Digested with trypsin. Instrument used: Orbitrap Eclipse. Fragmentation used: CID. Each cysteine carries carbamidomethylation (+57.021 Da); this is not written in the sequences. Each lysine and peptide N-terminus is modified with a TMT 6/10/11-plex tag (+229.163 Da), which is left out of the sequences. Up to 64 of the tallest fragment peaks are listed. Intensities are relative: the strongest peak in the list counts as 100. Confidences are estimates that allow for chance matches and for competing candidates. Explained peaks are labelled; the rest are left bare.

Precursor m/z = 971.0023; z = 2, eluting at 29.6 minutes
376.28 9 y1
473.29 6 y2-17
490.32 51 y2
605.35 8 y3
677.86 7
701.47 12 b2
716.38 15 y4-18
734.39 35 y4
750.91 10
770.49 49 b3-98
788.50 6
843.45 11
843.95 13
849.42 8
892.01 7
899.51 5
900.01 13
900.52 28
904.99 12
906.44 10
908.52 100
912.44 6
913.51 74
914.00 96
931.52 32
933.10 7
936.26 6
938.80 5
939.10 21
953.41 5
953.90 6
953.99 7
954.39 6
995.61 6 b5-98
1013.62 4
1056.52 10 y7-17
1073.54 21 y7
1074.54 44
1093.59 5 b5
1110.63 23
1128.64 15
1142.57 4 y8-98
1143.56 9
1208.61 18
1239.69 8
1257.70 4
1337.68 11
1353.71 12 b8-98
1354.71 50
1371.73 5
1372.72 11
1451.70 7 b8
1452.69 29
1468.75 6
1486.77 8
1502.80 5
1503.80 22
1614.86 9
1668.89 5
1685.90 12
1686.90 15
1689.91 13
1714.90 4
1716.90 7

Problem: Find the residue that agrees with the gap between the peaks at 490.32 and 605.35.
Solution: It works out to 115.03, which fits aspartate (D) (residue mass 115.03).

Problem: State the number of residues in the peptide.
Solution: Residue count: 10.

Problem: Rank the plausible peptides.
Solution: NKS(+79.97)PQNEDNK (99%)

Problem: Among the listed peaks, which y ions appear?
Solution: y1, y2, y3, y4 and y7.

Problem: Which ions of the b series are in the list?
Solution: b2, b5 and b8.

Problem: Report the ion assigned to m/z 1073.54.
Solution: The peak at m/z 1073.54 is the ion y7, which here means the last 7 residues (PQNEDNK), charge 1+.